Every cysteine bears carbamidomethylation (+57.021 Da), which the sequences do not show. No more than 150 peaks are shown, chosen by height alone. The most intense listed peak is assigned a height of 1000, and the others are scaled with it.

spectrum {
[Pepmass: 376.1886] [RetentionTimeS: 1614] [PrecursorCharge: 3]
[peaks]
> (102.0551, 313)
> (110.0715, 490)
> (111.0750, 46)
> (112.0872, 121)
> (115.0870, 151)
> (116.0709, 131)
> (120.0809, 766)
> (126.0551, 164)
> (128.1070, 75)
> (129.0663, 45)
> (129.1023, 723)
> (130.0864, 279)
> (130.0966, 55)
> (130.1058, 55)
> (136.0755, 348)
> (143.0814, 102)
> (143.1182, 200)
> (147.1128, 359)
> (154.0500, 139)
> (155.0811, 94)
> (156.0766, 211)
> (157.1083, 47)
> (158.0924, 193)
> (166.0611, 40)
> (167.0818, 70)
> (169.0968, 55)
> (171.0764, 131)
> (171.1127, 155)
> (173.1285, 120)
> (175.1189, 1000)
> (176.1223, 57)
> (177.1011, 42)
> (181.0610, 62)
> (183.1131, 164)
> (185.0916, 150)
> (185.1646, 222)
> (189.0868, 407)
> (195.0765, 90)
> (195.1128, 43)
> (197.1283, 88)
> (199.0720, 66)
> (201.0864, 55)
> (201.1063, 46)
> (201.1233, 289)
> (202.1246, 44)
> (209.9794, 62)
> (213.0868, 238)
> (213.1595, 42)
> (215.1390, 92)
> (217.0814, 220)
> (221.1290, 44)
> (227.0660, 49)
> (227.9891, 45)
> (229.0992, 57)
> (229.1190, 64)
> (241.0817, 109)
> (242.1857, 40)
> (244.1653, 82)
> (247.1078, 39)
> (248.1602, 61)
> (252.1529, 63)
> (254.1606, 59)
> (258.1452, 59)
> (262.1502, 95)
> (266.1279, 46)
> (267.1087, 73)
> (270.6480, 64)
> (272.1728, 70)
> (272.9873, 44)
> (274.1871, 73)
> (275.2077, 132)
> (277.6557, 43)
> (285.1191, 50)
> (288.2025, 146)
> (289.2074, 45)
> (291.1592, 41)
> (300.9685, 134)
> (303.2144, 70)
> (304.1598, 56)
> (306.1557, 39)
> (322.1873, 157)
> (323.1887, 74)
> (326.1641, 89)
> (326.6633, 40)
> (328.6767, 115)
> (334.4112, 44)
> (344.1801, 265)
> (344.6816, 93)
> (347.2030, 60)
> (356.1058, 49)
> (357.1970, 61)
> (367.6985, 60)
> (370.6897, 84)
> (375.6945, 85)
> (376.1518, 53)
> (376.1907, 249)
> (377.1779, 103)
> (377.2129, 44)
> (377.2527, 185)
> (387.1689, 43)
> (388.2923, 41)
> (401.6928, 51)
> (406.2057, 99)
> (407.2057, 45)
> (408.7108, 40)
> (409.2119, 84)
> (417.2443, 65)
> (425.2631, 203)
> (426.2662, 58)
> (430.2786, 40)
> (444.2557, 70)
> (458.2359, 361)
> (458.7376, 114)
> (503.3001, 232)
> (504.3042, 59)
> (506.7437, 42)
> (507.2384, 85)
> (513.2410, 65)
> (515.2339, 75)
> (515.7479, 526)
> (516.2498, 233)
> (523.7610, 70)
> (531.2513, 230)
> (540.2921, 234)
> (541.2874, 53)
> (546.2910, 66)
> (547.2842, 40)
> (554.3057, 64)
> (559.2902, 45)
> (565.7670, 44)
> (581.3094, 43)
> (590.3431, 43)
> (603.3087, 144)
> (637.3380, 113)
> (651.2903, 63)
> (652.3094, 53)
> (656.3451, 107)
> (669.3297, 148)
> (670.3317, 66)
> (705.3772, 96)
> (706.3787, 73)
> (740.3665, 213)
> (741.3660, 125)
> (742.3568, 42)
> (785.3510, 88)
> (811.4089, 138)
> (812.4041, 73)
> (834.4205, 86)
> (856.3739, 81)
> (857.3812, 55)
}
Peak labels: 102.0551 Imm-E, 110.0715 Imm-H, 111.0750 Imm-H isotope, 112.0872 Imm-R-NH3, 157.1083 y1-H2O, 158.0924 y1-NH3, 175.1189 y1, 176.1223 y1 isotope, 189.0868 a2, 199.0720 b2-H2O, 217.0814 b2, 270.6480 y4++, 288.2025 y2, 289.2074 y2 isotope, 326.1641 y5-H2O++, 326.6633 y5-H2O++ isotope, 370.6897 y6++, 376.1907 precursor+++, 406.2057 y7++, 425.2631 y3, 426.2662 y3 isotope, 540.2921 y4, 652.3094 y5-NH3, 669.3297 y5, 670.3317 y5 isotope, 740.3665 y6, 741.3660 y6 isotope, 811.4089 y7
Top hit: SEVAAEN[Deamidated]HLR
Match confidence: almost certain
Molecular formula: C46H75N15O18
Theoretical neutral mass: 1125.5415 Da
Precursor mass error: +2.2 ppm
Cleavages seen: 8 of 9
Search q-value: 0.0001

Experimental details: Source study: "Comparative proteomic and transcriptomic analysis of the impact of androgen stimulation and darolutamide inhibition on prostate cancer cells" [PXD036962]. Sample origin: Homo sapiens. VCaP cells lysed in 5% SDS, trypsin digestion (S-trap), high-pH reverse phase fractionation into 6 fractions, 2 h nanoLC-MS/MS on Q Exactive Plus, label-free quantification with MaxQuant. Sample conditions: strain: VCaP; material: prostate cancer cell line. The proteins were cleaved with trypsin. Instrument and fragmentation method: Q Exactive Plus, HCD.